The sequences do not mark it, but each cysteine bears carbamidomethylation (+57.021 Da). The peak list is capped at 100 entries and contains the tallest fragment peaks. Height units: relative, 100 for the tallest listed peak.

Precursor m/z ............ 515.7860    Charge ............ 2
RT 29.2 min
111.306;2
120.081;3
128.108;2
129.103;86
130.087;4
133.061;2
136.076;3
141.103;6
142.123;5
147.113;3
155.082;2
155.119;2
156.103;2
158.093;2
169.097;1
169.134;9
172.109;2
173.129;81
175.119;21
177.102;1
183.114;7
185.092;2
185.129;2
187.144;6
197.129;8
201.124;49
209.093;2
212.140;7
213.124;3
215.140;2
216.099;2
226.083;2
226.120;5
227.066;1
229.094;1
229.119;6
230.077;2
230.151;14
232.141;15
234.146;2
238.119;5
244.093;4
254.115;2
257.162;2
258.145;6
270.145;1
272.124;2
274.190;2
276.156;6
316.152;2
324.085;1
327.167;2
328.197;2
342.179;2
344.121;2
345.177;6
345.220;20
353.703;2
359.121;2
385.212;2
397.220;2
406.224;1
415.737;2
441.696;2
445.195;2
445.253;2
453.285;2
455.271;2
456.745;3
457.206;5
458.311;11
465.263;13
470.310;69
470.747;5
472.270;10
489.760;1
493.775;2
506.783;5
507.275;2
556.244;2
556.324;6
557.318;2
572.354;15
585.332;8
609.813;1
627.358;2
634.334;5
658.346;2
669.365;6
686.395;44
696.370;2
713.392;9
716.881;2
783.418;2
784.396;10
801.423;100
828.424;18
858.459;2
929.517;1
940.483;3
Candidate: TKDNNLLGR
Confidence: 0.99
Calculated monoisotopic mass: 1029.5567 Da
Mass error: +0.7 ppm
Intensity explained: 35%
Bonds covered: 7 of 8
Order not shown by the fragments: none
Assigned peaks: y1 at 175.119, y2 at 232.141, y4 at 458.311, y5 at 572.354, y6 at 686.395, y7 at 801.423, y8 at 929.517, y8(2+) at 465.263, b2 at 230.151, b3 at 345.177, y1-17 at 158.093, y3-17 at 328.197, y6-17 at 669.365, y7-18 at 783.418, y7-17 at 784.396, y8-17(2+) at 456.745, b2-18 at 212.140, b2-17 at 213.124, b3-18 at 327.167, p-18(2+) at 506.783, p-17(2+) at 507.275, internal NNL at 342.179, internal DNN at 344.121, internal DNNL at 457.206

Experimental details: This sample is of Homo sapiens origin. The peptide ions were fragmented by HCD.